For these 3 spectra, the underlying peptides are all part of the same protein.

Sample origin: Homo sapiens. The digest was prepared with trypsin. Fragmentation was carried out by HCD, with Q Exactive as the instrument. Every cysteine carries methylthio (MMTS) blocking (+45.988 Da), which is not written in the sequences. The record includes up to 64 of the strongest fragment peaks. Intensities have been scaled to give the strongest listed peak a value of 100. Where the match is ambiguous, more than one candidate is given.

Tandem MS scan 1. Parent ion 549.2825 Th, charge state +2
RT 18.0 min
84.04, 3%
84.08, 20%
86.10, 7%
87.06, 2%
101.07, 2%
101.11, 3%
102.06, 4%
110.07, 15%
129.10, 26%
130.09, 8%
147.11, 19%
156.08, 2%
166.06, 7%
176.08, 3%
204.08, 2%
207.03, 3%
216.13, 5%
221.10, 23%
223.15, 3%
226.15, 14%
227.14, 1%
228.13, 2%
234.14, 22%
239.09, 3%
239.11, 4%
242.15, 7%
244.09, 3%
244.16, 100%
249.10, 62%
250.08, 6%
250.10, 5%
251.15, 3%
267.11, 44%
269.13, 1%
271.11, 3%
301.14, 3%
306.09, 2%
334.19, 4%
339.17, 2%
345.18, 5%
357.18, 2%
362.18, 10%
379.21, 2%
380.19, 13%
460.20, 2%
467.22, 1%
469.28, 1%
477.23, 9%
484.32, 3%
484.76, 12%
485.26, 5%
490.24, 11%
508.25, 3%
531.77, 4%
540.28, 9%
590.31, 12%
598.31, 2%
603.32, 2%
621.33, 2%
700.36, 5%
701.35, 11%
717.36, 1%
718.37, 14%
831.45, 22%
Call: EHIQLNESK, probability 0.99
Fragment assignments:
147.11: y(1)
234.14: y(2)
477.23: y(4)
590.31: y(5)
718.37: y(6)
831.45: y(7)
484.76: y(8)(2+)
267.11: b(2)
380.19: b(3)
508.25: b(4)
621.33: b(5)
129.10: y(1)-18
130.09: y(1)-17
216.13: y(2)-18
345.18: y(3)-18
460.20: y(4)-17
700.36: y(6)-18
701.35: y(6)-17
249.10: b(2)-18
362.18: b(3)-18
490.24: b(4)-18
603.32: b(5)-18
717.36: b(6)-18
467.22: b(8)-18(2+)
102.06: a(1)
239.11: a(2)
540.28: prec-18(2+)
223.15: HI-28 internal
228.13: LN internal
242.15: IQ internal
244.09: NE internal
251.15: HI internal
339.17: LNE-18 internal
357.18: LNE internal
379.21: HIQ internal
469.28: IQLN internal
84.04: imm(E-18)
84.08: imm(K-17)
86.10: imm(L/I)
87.06: imm(N)
101.07: imm(Q)
101.11: imm(K)
110.07: imm(H)

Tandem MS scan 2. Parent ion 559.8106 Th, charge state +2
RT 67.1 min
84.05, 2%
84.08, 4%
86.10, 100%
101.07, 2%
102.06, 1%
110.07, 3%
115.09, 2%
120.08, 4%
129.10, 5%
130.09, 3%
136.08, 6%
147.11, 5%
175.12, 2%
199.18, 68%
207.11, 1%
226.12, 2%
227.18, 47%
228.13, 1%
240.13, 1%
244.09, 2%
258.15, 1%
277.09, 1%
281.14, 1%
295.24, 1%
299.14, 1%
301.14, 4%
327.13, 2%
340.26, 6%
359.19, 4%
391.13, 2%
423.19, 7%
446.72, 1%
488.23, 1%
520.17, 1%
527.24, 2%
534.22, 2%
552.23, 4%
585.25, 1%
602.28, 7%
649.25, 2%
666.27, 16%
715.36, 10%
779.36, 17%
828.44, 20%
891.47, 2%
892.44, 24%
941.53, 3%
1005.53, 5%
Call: ILLLNEM[+15.9949]EK, probability 0.99
Fragment assignments:
147.11: y(1)
423.19: y(3)
552.23: y(4)
666.27: y(5)
779.36: y(6)
892.44: y(7)
446.72: y(7)(2+)
1005.53: y(8)
227.18: b(2)
340.26: b(3)
129.10: y(1)-18
130.09: y(1)-17
258.15: y(2)-18
359.19: y(3)-64
534.22: y(4)-18
602.28: y(5)-64
649.25: y(5)-17
715.36: y(6)-64
828.44: y(7)-64
941.53: y(8)-64
199.18: a(2)
228.13: LN internal
244.09: NE internal
277.09: EM[+15.9949] internal
391.13: NEM[+15.9949] internal
520.17: NEM[+15.9949]E internal
84.05: imm(E-18)
84.08: imm(K-17)
86.10: imm(L/I)
102.06: imm(E)

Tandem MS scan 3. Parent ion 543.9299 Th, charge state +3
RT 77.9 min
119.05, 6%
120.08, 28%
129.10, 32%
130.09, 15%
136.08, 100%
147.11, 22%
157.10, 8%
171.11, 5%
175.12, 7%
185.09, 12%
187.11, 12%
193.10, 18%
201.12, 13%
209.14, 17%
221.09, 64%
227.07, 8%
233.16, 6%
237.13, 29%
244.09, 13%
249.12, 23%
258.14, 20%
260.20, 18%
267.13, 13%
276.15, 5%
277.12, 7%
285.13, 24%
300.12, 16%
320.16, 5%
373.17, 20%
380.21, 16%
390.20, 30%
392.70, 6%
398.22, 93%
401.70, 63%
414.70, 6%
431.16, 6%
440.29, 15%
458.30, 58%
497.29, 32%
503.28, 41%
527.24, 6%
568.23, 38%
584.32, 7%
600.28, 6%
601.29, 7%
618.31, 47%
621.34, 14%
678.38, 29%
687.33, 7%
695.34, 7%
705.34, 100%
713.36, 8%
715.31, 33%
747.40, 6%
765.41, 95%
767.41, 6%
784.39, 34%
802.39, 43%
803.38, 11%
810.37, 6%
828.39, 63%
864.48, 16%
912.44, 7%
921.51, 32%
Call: LFHVSEDPSDLNEK, probability 0.99
Fragment assignments:
147.11: y(1)
276.15: y(2)
390.20: y(3)
503.28: y(4)
618.31: y(5)
705.34: y(6)
802.39: y(7)
401.70: y(7)(2+)
398.22: b(3)
497.29: b(4)
584.32: b(5)
713.36: b(6)
828.39: b(7)
414.70: b(7)(2+)
129.10: y(1)-18
130.09: y(1)-17
258.14: y(2)-18
373.17: y(3)-17
687.33: y(6)-18
392.70: y(7)-18(2+)
380.21: b(3)-18
695.34: b(6)-18
810.37: b(7)-18
233.16: a(2)
157.10: PS-28 internal
185.09: PS internal
187.11: VS internal
209.14: HV-28 internal
237.13: HV internal
244.09: NE internal
285.13: FH internal
300.12: DPS internal
527.24: PSDLN internal
120.08: imm(F)

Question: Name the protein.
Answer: Glycogen debranching enzyme (AGL, P35573).